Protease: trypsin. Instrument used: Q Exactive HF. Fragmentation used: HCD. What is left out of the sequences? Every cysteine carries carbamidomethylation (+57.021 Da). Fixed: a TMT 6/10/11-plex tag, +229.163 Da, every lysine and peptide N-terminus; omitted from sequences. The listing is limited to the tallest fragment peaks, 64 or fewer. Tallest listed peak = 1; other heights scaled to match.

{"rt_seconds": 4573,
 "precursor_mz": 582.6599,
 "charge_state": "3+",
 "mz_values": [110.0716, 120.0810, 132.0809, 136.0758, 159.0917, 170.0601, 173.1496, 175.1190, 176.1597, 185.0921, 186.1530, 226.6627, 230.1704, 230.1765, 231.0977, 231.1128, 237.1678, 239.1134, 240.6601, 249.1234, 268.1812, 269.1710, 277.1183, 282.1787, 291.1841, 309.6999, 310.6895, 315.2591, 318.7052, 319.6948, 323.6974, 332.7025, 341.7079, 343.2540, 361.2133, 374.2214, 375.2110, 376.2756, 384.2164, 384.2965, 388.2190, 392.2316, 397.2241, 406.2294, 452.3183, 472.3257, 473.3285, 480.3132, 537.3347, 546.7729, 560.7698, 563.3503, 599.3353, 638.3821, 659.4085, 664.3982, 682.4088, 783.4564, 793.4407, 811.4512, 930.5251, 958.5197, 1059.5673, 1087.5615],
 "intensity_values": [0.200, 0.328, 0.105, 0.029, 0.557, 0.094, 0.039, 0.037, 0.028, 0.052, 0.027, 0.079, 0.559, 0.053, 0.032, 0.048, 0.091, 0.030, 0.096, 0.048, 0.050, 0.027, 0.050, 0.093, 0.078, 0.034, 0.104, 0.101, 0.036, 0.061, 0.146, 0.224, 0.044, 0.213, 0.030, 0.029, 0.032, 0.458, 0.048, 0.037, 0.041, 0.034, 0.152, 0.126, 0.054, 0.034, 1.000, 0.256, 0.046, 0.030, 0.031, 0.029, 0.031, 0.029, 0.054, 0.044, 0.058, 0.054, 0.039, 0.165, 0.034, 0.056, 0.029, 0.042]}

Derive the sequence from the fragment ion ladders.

Taking the precursor at m/z 582.6599 with its charge of 3+, we get a neutral mass of 1744.958 Da.

y series, reading in from the C-terminus, initial value water plus a proton (19.018):
y1 376.2756: +357.2578 = K(+229.16)
y2 473.3285: +97.0529 = P
y3 659.4085: +186.0800 = W
The whole peptide (MH+) lies 1086.56 above the last y ion, matching unidentified residues

Beginning at a proton (1.007), read the b ions from the N-terminus:
b1 343.2540: +342.2467 = L/I with the terminal +229.16
b2 480.3132: +137.0592 = H
b4 682.4088: +202.0956 = a gap, perhaps A + M, or T + T
b5 811.4512: +129.0424 = E
b6 958.5197: +147.0685 = F
b7 1087.5615: +129.0418 = E
Step from the last b ion to MH+ less water: 640.39 = unidentified residues

Result: LH[202.0956 Da]EFEWPK, incomplete where a mass is shown. Each L may be isoleucine.

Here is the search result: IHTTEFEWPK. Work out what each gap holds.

Gap 202.0956 -> TT (202.095)
Calculated mass 1744.955 Da; observed 1744.958 Da.

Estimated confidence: almost certain, 99%
Interpreted peaks:
mz,ion
473.3285,y2
230.1704,tag ion
159.0917,imm. W
376.2756,y1
120.0810,imm. F
480.3132,b2
332.7025,b4-H2O(2+)
343.2540,b1
110.0716,imm. H
811.4512,b5
397.2241,b5-H2O(2+)
406.2294,b5(2+)
315.2591,a1
240.6601,b2(2+)
282.1787,b3-H2O(2+)
237.1678,y2(2+)
291.1841,b3(2+)
682.4088,b4
958.5197,b6
783.4564,a5
452.3183,a2
659.4085,y3
277.1183,internal EF
249.1234,internal EF-CO
664.3982,b4-H2O
341.7079,b4(2+)
1087.5615,b7
793.4407,b5-H2O
930.5251,a6
231.0977,internal TE
239.1134,internal HT
563.3503,b3-H2O
1059.5673,a7